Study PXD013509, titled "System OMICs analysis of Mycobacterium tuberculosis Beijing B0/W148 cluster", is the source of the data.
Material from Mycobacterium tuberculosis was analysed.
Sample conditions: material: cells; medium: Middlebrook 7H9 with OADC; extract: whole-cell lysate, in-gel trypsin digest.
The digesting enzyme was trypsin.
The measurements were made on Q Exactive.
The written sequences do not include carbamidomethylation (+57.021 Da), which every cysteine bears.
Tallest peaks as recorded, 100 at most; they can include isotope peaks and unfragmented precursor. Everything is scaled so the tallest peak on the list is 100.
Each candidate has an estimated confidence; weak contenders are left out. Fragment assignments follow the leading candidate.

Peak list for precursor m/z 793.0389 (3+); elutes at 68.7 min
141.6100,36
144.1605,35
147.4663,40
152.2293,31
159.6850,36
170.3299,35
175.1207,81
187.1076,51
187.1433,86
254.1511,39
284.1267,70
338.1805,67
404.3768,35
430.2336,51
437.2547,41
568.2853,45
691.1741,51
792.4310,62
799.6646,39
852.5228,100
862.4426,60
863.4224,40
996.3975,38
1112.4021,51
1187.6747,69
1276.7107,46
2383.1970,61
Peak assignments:
175.12,y1
338.18,y2
862.44,y6
568.29,y4
437.25,y3
254.15,b3-H2O
Match: GTLAMANAGPNTNSSQFFMVYR
Estimated probability: 0.60
Precursor neutral mass: 2376.095 Da